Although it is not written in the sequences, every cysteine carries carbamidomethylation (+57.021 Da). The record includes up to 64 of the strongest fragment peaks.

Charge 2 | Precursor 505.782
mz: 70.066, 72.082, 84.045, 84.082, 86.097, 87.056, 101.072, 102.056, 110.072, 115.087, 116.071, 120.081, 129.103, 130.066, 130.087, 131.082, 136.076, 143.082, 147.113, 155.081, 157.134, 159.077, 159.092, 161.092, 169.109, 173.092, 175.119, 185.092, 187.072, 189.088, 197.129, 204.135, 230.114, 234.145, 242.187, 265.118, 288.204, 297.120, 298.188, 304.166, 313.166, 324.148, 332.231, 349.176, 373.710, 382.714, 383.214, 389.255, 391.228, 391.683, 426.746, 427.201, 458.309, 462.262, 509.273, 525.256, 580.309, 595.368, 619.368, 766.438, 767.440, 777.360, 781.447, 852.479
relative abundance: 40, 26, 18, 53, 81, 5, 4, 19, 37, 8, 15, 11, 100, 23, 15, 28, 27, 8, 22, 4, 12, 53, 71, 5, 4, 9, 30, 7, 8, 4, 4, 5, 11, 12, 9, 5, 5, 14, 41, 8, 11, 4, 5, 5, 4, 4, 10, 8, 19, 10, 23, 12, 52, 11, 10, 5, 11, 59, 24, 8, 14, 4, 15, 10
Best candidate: SAAWHGILR (secure, 99%)
Modifications: none
Calculated mass: 1009.5457 Da
Explained intensity: 48%
Backbone bonds with an ion: 7 of 8
Source protein: Nuclear apoptosis-inducing factor 1 (NAIF1, Q69YI7)
Protein's organism: Homo sapiens
Peak assignments: immonium L/I 86.097 | immonium H 110.072 | int AA-CO 115.087 | a2 131.082 | int AA 143.082 | b2 159.077 | immonium W 159.092 | y1 175.119 | b3 230.114 | y2 288.204 | y5++ 298.188 | int WH 324.148 | y6-NH3++ 382.714 | y6++ 391.228 | y7++ 426.746 | y4 458.309 | y8++ 462.262 | y5 595.368 | y6 781.447 | y7 852.479

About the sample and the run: Organism: Homo sapiens. Conditions of this sample: treatment: SP1 motif DNA; method: label-free; digestion: trypsin and LysC. For digestion, trypsin was used. Peptide fragmentation: HCD.